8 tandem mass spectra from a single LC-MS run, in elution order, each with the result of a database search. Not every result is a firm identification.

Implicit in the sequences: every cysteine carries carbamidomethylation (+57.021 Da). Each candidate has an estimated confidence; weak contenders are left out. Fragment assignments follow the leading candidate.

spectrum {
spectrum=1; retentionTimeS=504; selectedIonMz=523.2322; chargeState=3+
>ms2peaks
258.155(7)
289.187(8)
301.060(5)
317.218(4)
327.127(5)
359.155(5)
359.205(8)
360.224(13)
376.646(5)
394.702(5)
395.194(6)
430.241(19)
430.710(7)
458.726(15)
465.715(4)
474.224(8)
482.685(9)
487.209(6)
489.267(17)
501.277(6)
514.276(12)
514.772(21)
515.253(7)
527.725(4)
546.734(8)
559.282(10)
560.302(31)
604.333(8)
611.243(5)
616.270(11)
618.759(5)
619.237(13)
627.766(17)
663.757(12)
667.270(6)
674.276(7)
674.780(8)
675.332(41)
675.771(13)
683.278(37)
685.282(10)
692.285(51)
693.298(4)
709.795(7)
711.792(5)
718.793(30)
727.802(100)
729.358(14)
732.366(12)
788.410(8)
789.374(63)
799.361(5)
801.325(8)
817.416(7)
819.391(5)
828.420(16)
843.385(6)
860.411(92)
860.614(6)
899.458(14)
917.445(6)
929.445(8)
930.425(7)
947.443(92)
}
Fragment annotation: 727.802 is y(13)²⁺ | 692.285 is y(12)²⁺ | 683.278 is y(12)-H2O²⁺ | 718.793 is y(13)-H2O²⁺ | 627.766 is y(11)²⁺ | 675.771 is b(12)²⁺ | 619.237 is y(11)-NH3²⁺ | 546.734 is b(10)²⁺ | 604.333 is y(5) | 667.270 is b(12)-NH3²⁺ | 618.759 is y(11)-H2O²⁺ | 611.243 is b(11)²⁺ | 527.725 is y(9)²⁺
Leading candidate: LAEAEAEPDKEEAK + a calcium ion in place of two protons (+37.947 Da) (site open) (probable)

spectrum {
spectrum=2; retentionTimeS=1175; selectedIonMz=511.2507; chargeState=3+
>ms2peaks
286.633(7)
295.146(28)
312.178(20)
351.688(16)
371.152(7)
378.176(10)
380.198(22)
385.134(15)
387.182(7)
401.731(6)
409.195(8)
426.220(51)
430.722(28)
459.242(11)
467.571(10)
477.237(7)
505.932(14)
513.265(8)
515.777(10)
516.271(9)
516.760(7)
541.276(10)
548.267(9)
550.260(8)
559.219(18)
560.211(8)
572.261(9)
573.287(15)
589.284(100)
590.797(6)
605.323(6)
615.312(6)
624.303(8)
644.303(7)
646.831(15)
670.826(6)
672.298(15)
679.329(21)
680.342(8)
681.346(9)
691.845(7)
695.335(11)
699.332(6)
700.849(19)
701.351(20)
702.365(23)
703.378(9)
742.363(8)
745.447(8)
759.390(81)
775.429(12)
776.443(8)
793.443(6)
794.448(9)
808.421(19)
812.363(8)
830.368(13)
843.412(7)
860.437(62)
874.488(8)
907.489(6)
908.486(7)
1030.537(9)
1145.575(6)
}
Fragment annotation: 589.284 is y(4) | 759.390 is y(6) | 860.437 is y(7) | 426.220 is y(3) | 295.146 is y(4)²⁺ | 430.722 is y(7)²⁺ | 702.365 is y(5) | 380.198 is y(6)²⁺ | 312.178 is y(2) | 701.351 is y(13)²⁺ 13C | 700.849 is y(13)²⁺ | 559.219 is b(6) | 351.688 is y(5)²⁺ | 573.287 is y(10)²⁺ | 672.298 is b(7) | 830.368 is b(9) | 515.777 is y(9)²⁺ | 467.571 is y(13)³⁺ | 1030.537 is y(9) | 572.261 is y(4)-NH3 | 742.363 is y(6)-NH3 | 409.195 is y(3)-NH3 | 812.363 is b(9)-H2O | 691.845 is y(13)-H2O²⁺ | 644.303 is a(7) | 843.412 is y(7)-NH3 | 286.633 is y(4)-NH3²⁺ | 1145.575 is y(10)
Leading candidate: MAT[Dehydrated]TDGLTGLYNHR (uncertain); or MATT[Dehydrated]DGLTGLYNHR (uncertain)
The doubt is over which residue is modified.

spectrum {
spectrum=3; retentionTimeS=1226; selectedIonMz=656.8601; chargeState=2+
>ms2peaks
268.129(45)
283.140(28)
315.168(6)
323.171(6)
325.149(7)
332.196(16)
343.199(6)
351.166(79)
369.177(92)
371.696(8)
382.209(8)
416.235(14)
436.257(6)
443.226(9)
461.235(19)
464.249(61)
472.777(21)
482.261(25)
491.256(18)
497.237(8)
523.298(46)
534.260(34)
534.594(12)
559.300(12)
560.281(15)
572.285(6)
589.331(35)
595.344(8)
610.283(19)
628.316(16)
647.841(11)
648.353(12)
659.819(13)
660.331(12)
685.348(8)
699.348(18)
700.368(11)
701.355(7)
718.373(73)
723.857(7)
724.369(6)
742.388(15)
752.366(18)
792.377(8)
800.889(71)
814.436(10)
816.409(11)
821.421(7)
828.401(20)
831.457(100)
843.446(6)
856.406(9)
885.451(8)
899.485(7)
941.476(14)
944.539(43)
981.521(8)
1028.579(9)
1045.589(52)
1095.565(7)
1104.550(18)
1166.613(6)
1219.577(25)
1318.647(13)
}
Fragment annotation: 831.457 is y(7) | 369.177 is b(4) | 351.166 is b(4)-H2O | 718.373 is y(6) | 464.249 is b(5)-H2O | 1045.589 is y(9) | 523.298 is y(9)²⁺ | 268.129 is b(3) | 944.539 is y(8) | 589.331 is y(5) | 482.261 is b(5) | 472.777 is y(8)²⁺ | 461.235 is y(4) | 332.196 is y(3) | 416.235 is y(7)²⁺ | 700.368 is y(6)-H2O | 814.436 is y(7)-NH3 | 443.226 is y(4)-H2O | 595.344 is b(6) | 981.521 is b(9) | 1095.565 is b(10) | 1166.613 is b(11) | 315.168 is y(3)-NH3
Leading candidate: AN[Ammonia-loss]VTLLEKENAK (favoured)

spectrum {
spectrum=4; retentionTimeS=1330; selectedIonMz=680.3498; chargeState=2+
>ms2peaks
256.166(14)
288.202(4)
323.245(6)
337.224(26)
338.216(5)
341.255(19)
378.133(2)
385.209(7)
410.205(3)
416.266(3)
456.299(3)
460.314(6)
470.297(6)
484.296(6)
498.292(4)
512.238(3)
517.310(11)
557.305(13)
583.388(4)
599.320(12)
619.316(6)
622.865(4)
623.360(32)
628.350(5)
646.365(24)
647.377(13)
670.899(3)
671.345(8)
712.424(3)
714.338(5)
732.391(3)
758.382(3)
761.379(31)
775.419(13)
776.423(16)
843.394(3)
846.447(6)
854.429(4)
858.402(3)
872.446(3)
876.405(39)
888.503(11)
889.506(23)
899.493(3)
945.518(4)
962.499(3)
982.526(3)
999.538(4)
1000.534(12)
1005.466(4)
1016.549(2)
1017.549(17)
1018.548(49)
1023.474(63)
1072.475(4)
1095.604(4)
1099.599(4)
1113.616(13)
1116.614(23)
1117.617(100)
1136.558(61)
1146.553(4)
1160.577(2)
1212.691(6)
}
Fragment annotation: none made
Leading candidate: no peptide assigned

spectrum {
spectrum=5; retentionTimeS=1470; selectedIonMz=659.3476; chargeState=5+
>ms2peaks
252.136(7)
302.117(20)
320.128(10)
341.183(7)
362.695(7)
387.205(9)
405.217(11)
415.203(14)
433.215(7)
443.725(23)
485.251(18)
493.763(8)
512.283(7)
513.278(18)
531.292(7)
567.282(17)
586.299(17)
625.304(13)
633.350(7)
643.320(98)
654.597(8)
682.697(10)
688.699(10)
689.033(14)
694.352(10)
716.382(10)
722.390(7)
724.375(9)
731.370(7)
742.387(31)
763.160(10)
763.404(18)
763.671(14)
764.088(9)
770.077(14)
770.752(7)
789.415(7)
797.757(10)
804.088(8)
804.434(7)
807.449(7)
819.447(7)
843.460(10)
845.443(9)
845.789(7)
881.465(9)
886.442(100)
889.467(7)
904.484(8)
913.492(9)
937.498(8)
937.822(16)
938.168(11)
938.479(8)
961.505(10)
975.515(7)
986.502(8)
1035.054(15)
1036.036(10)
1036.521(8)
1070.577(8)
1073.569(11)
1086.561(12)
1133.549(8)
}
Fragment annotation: 643.320 is y(5) | 742.387 is y(6) | 485.251 is y(3) | 586.299 is y(4) | 625.304 is y(5)-H2O | 405.217 is internal-FVGT | 1073.569 is y(19)²⁺ | 881.465 is y(24)³⁺ | 724.375 is y(6)-H2O | 937.498 is y(26)³⁺ | 986.502 is y(8) | 493.763 is y(8)²⁺ | 819.447 is b(10) | 341.183 is b(4) | 362.695 is y(6)-H2O²⁺ | 975.515 is y(17)²⁺ | 889.467 is y(7)
Leading candidate: AATPAAPAPAAEKPVEKPGHQVTSPFVGTFYR (probable)
Peptide ends: one end was not made by the enzyme

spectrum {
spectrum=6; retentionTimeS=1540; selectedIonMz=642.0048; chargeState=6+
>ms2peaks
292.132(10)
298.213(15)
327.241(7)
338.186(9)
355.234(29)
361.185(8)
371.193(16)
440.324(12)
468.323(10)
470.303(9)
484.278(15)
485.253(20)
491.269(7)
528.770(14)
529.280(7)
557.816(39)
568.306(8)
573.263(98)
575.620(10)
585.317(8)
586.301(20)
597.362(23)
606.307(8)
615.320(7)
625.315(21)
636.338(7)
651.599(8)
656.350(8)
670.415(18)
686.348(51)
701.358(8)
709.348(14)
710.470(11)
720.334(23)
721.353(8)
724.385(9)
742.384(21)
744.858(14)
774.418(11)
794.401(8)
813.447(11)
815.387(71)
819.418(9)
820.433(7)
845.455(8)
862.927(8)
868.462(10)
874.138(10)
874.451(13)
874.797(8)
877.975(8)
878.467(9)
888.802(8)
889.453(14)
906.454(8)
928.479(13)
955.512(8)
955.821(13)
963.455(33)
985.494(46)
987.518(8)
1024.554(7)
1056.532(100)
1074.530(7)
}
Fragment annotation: 1056.532 is y(9)-NH3 | 742.384 is y(6) | 625.315 is y(5)-H2O | 485.253 is y(3) | 586.301 is y(4) | 889.453 is y(7) | 528.770 is y(9)-NH3²⁺ | 724.385 is y(6)-H2O | 338.186 is y(2) | 701.358 is y(12)²⁺ | 888.802 is y(24)³⁺
Leading candidate: VAAPPPAATPAAPAPAAEKPVEKPGHQVTSPFVGTFYR plus a sodium ion in place of a proton (+21.982 Da), site not determined (outside chance)

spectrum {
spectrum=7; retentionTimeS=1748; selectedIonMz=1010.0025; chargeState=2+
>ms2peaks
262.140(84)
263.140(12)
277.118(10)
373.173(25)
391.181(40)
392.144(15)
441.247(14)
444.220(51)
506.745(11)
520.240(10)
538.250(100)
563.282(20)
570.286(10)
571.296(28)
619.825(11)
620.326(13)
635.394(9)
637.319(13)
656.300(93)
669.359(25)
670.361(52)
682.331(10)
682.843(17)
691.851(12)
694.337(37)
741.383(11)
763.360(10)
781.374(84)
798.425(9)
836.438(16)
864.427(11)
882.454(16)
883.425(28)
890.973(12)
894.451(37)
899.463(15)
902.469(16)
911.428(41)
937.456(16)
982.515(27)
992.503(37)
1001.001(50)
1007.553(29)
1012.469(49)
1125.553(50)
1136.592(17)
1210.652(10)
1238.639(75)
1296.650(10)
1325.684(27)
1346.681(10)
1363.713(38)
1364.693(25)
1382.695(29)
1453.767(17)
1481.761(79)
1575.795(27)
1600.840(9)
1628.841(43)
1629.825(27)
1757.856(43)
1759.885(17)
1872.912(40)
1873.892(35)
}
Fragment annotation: 538.250 is y(4) | 656.300 is b(6) | 262.140 is y(2) | 781.374 is y(7) | 1481.761 is b(14) | 1238.639 is b(11) | 444.220 is b(4) | 1001.001 is precursor-H2O²⁺ | 1125.553 is b(10) | 1012.469 is b(9) | 1757.856 is b(16) | 1628.841 is b(15) | 391.181 is y(3) | 1872.912 is b(17) | 1363.713 is y(12) | 894.451 is y(8) | 694.337 is y(6) | 1007.553 is y(9) | 1382.695 is b(13) | 883.425 is b(8) | 1325.684 is b(12) | 1575.795 is y(14) | 1364.693 is b(13)-H2O | 373.173 is y(3)-H2O | 563.282 is b(10)²⁺ | 1453.767 is a(14) | 682.843 is b(13)-H2O²⁺ | 1136.592 is y(10) | 392.144 is internal-FED | 637.319 is y(5) | 620.326 is b(11)²⁺ 13C | 691.851 is b(13)²⁺ | 619.825 is b(11)²⁺ | 741.383 is b(14)²⁺ | 506.745 is b(9)²⁺ | 763.360 is y(7)-H2O | 520.240 is y(4)-H2O | 1346.681 is y(12)-NH3 | 1210.652 is a(11) | 277.118 is internal-FE | 1600.840 is a(15)
Leading candidate: ARSEPDQVEILSGVFEDK (uncertain); or ARSEPDQVELLSGVFEDK (uncertain)
Mass alone cannot separate the I and L versions.

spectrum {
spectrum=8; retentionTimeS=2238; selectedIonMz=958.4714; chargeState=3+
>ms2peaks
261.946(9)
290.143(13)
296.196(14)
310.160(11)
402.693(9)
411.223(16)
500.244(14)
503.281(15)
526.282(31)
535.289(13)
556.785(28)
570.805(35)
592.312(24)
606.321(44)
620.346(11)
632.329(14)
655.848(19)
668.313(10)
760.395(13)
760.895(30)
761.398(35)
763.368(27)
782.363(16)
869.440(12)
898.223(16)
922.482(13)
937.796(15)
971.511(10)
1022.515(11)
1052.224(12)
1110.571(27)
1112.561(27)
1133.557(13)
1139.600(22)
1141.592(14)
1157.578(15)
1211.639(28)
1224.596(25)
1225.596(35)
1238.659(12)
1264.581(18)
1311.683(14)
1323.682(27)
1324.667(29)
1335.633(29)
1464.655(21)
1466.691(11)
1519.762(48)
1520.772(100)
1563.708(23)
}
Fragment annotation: 606.321 is b(12)²⁺ | 761.398 is b(15)-NH3²⁺ | 760.895 is b(15)-H2O²⁺ | 1335.633 is y(9) | 556.785 is b(11)²⁺ | 1211.639 is b(12) | 763.368 is y(6) | 1112.561 is b(11) | 1563.708 is y(11) | 1464.655 is y(10) | 655.848 is b(13)²⁺ | 1264.581 is y(8) | 782.363 is y(11)²⁺ | 503.281 is y(4) | 500.244 is b(5) | 632.329 is y(5) | 668.313 is y(9)²⁺
Leading candidate: VGDEVKEGQGLVVVEAM[Oxidation]K[Biotin]MENELK (outside chance)

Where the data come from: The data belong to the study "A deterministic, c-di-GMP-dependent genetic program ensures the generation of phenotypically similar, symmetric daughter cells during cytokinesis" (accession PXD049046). This one is from Myxococcus xanthus. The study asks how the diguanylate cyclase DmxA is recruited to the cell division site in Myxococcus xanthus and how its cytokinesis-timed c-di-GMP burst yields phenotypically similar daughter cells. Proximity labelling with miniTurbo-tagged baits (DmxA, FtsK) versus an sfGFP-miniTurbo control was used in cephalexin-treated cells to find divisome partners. Protease used: trypsin. Acquired on Orbitrap Exploris 480 with HCD.